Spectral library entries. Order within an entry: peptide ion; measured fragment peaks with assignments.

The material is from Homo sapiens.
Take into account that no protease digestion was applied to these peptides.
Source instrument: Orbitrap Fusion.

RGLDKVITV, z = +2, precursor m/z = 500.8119
86.096 [4%] = L/I immonium; 129.102 [1%]; 219.134 [3%] = y2; 425.216 [2%] = b4-NH3; 442.242 [6%] = b4
459.268 [2%]; 570.337 [5%] = b5; 641.410 [5%] = a6; 651.395 [4%] = b6-H2O; 653.376 [1%]
669.404 [6%] = b6; 742.458 [2%]; 752.442 [1%]; 754.494 [7%] = a7; 770.453 [1%]
782.489 [7%] = b7; 855.541 [2%] = a8; 865.528 [2%] = b8-H2O; 883.537 [2%] = b8; 901.545 [1%]
982.606 [1%]; 1000.616 [100%] = precursor
P(correct): 99%

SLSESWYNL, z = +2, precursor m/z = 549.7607
86.096 [73%] = L/I immonium; 87.055 [17%] = N immonium; 130.065 [14%]; 132.102 [38%] = y1; 136.076 [66%] = Y immonium
159.092 [25%] = W immonium; 166.086 [5%]; 173.129 [100%] = a2; 177.112 [5%]; 183.113 [4%] = b2-H2O
187.108 [7%]; 189.087 [5%] = int(SE-CO); 199.071 [5%] = int(SE-H2O); 200.140 [4%]; 201.124 [40%] = b2
217.082 [13%] = int(SE); 228.135 [4%] = y2-H2O; 229.119 [18%] = y2-NH3; 246.124 [8%] = int(SW-CO); 246.145 [35%] = y2
265.164 [5%]; 270.145 [7%] = b3-H2O; 274.119 [14%] = int(SW); 278.114 [17%] = int(YN); 286.104 [8%] = int(SES-H2O)
288.156 [7%] = b3; 304.115 [10%] = int(SES); 322.156 [5%]; 346.176 [6%]; 392.182 [11%] = y3-NH3
399.188 [9%] = b4-H2O; 409.209 [24%] = y3; 417.199 [8%] = b4; 423.177 [13%]; 468.209 [7%]
472.183 [9%]; 486.220 [10%] = b5-H2O; 504.231 [7%] = b5; 505.252 [4%]; 527.250 [4%]
532.244 [4%]; 532.343 [7%]; 595.288 [10%] = y4; 635.246 [5%]; 653.259 [5%]
654.288 [17%]; 662.315 [7%] = a6; 665.294 [5%] = y5-NH3; 672.299 [23%] = b6-H2O; 682.320 [12%] = y5
690.311 [21%] = b6; 767.300 [5%]; 817.348 [10%]; 825.378 [13%] = a7; 835.362 [23%] = b7-H2O
853.372 [35%] = b7; 881.370 [10%] = y7-NH3; 898.394 [36%] = y7; 949.404 [10%] = b8-H2O; 950.393 [16%] = b8-NH3
967.415 [41%] = b8; 968.403 [54%]; 1080.486 [16%]; 1098.514 [35%] = precursor
P(correct): 99%